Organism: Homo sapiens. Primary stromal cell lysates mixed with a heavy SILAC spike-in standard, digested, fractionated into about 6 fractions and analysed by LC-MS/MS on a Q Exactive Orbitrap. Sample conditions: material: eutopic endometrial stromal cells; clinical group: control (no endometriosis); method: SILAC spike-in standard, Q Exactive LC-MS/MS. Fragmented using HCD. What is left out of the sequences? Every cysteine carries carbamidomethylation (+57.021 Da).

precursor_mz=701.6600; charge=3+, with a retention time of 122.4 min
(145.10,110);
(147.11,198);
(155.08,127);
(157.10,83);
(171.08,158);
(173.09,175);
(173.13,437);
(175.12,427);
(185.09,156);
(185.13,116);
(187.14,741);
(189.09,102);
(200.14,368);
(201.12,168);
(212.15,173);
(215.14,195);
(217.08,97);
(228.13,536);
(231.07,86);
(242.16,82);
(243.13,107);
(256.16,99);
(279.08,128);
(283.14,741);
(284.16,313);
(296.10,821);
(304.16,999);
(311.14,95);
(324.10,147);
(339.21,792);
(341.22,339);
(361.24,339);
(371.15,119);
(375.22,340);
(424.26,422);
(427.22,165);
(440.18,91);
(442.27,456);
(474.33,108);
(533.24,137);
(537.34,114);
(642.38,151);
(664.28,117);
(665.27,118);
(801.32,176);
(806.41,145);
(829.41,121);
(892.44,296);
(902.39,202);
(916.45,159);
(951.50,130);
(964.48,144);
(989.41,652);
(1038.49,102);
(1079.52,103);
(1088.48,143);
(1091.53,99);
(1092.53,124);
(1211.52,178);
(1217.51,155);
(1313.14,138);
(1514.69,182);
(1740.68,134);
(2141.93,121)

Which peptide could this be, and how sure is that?
LSTASEPSLEVSTHMNDER 0.99

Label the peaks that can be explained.
  173.13 a2
  175.12 y1
  201.12 b2
  284.16 b3-H2O
  304.16 y2
  427.22 int(EPSL)
  533.24 y4
  664.28 y5
  902.39 y7
  989.41 y8
  1088.48 y9
  1217.51 y10
  1514.69 y13

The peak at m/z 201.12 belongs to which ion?
Assignment for m/z 201.12: b2, i.e. the first 2 residues (LS), charge 1+.

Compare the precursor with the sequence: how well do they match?
The m/z should be 701.6601 in theory, so the error is -0.2 ppm.

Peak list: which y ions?
y1, y2, y4, y5, y7, y8, y9, y10 and y13.

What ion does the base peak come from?
You are looking at y2 at m/z 304.16, which corresponds to the last 2 residues (ER), charge 1+.